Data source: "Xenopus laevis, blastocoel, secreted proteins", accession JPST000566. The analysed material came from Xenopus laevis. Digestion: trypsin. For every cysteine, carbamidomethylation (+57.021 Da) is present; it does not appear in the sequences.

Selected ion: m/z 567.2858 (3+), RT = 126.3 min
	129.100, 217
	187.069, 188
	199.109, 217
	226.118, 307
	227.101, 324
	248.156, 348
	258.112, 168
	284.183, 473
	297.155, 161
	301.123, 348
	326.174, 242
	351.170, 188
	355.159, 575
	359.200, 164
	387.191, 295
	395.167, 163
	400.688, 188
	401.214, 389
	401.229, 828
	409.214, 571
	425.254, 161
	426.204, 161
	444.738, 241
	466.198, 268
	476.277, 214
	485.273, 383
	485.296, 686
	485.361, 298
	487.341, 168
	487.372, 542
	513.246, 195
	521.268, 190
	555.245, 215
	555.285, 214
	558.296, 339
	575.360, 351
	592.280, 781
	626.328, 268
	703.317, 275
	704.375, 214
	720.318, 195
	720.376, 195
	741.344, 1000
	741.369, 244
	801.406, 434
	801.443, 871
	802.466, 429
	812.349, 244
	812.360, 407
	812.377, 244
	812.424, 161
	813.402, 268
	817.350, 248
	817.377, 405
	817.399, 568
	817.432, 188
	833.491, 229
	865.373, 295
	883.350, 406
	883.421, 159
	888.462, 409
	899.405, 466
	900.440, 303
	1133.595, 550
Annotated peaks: y1-H2O 129.10, y2 248.16, int AAD 258.11, int PEV 326.17, int PAAD 355.16, a3 359.20, b3 387.19, y7++ 401.21, int PAADA 426.20, y8++ 444.74, y4 476.28, b5 555.29, y5-NH3 558.30, y5 575.36, b6 626.33, y6 704.38, b7 741.34, y7 801.44, b8 812.38, y8 888.46, b9 899.41
Candidates:
1. KEEPAADASPEVVETK (99%)
Modified residues: none
Chemical formula: C72H118N18O29
Monoisotopic mass: 1698.8312 Da
Mass error: +2.6 ppm
Share of listed intensity explained: 34%
Precursor neutral mass: 1698.836 Da